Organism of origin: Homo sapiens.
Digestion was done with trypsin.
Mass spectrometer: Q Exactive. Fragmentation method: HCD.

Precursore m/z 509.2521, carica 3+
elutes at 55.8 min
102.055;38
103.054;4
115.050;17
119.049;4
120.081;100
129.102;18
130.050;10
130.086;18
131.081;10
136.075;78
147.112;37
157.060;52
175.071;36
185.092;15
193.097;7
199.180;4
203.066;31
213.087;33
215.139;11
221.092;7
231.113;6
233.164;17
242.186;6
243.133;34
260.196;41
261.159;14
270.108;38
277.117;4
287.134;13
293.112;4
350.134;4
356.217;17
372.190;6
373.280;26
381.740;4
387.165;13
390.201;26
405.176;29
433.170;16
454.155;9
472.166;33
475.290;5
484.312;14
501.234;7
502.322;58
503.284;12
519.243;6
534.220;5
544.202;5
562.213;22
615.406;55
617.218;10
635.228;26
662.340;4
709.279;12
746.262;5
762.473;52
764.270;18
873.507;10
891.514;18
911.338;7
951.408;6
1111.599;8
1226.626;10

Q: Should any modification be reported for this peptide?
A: No.

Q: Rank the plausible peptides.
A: {"SDPDGYEFLEILK": "99%"}

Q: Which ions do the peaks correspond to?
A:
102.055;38 Imm-E
103.054;4 n/a
115.050;17 n/a
119.049;4 n/a
120.081;100 Imm-F
129.102;18 y(1)-H2O
130.050;10 n/a
130.086;18 y(1)-NH3
131.081;10 n/a
136.075;78 Imm-Y
147.112;37 y(1)
157.060;52 n/a
175.071;36 a(2)
185.092;15 internal DP-CO
193.097;7 internal GY-CO
199.180;4 n/a
203.066;31 b(2)
213.087;33 internal DP
215.139;11 internal LE-CO
221.092;7 internal GY
231.113;6 n/a
233.164;17 internal FL-CO
242.186;6 y(2)-H2O
243.133;34 internal LE
260.196;41 y(2)
261.159;14 internal FL
270.108;38 internal PDG
277.117;4 internal EF
287.134;13 n/a
293.112;4 internal YE
350.134;4 internal GYE
356.217;17 internal LEI
372.190;6 internal EFL-H2O
373.280;26 y(3)
381.740;4 y(6) 2+
387.165;13 n/a
390.201;26 internal EFL
405.176;29 n/a
433.170;16 internal PDGY
454.155;9 b(5)-H2O
472.166;33 b(5)
475.290;5 n/a
484.312;14 y(4)-H2O
501.234;7 n/a
502.322;58 y(4)
503.284;12 internal FLEI
519.243;6 internal EFLE
534.220;5 n/a
544.202;5 n/a
562.213;22 internal PDGYE
615.406;55 y(5)
617.218;10 b(6)-H2O
635.228;26 b(6)
662.340;4 y(11) 2+
709.279;12 internal PDGYEF
746.262;5 b(7)-H2O
762.473;52 y(6)
764.270;18 b(7)
873.507;10 y(7)-H2O
891.514;18 y(7)
911.338;7 b(8)
951.408;6 n/a
1111.599;8 y(9)
1226.626;10 y(10)